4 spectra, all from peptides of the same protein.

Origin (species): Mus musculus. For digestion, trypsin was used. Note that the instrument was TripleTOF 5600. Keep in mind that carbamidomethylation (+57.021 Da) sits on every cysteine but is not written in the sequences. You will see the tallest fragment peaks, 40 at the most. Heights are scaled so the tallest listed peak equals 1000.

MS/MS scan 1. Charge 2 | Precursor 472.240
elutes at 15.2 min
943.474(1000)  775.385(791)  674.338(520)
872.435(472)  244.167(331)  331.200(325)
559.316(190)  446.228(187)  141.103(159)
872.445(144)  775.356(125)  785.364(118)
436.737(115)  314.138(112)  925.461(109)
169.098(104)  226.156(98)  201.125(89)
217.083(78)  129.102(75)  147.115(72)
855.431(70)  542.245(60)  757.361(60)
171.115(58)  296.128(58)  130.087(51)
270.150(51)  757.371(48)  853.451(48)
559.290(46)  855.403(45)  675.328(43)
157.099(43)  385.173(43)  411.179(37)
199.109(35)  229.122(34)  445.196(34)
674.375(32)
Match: APTDIDSPK (0.99)
Matched peaks: 129.102 y_1-H2O, 130.087 y_1-NH3, 141.103 a_2, 147.115 y_1, 169.098 b_2, 171.115 int. PT-CO, 199.109 int. PT, 201.125 int. DI-CO, 217.083 int. TD, 226.156 y_2-H2O, 229.122 int. DI, 244.167 y_2, 270.150 b_3, 296.128 int. PTD-H2O, 314.138 int. PTD, 331.200 y_3, 385.173 b_4, 445.196 int. TDID, 446.228 y_4, 559.316 y_5, 674.338 y_6, 757.371 y_7-H2O, 775.385 y_7, 855.403 y_8-NH3, 872.435 y_8, 943.474 precursor

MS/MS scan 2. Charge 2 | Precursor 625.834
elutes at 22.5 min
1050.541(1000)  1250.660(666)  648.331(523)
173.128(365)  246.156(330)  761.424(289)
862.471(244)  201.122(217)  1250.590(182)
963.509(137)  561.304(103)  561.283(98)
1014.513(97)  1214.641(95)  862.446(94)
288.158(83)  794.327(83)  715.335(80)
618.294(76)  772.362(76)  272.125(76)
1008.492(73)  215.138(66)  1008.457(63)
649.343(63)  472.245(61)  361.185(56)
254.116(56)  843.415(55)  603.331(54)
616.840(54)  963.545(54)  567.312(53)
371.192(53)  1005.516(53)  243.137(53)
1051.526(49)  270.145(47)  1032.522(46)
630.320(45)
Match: TVSTTLSTVDAR (0.99)
Matched peaks: 173.128 a_2, 201.122 b_2, 215.138 int. TL, 246.156 y_2, 270.145 b_3-H2O, 288.158 b_3, 361.185 y_3, 371.192 b_4-H2O, 472.245 b_5-H2O, 561.304 y_5, 603.331 b_6, 630.320 y_6-H2O, 648.331 y_6, 761.424 y_7, 862.471 y_8, 963.509 y_9, 1005.516 b_10, 1032.522 y_10-H2O, 1050.541 y_10, 1250.660 precursor

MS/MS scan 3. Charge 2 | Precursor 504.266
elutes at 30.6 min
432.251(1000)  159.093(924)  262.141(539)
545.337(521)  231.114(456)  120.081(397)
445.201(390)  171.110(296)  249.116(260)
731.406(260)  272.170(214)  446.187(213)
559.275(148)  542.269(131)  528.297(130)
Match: EFWLGLDK (0.98)
Matched peaks: 120.081 imm F, 159.093 imm W, 262.141 y_2, 432.251 y_4, 528.297 y_5-NH3, 545.337 y_5, 731.406 y_6

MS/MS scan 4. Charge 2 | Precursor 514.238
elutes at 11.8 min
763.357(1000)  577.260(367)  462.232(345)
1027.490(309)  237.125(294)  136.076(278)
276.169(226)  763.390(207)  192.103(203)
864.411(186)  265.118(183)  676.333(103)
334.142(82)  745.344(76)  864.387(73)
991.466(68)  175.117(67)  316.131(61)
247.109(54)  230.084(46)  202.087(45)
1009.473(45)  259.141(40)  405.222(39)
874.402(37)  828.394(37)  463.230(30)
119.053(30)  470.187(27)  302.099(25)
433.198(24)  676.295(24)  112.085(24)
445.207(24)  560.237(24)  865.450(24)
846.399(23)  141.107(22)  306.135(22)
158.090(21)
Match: YTSVDGETR (0.99)
Matched peaks: 136.076 imm Y, 158.090 y_1-NH3, 175.117 y_1, 237.125 a_2, 247.109 b_2-H2O, 259.141 y_2-NH3, 265.118 b_2, 276.169 y_2, 302.099 int. DGE, 334.142 b_3-H2O, 445.207 y_4-NH3, 462.232 y_4, 560.237 y_5-NH3, 577.260 y_5, 676.333 y_6, 745.344 y_7-H2O, 763.357 y_7, 846.399 y_8-H2O, 864.411 y_8

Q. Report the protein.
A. Tenascin-N (Tnn, Q80Z71).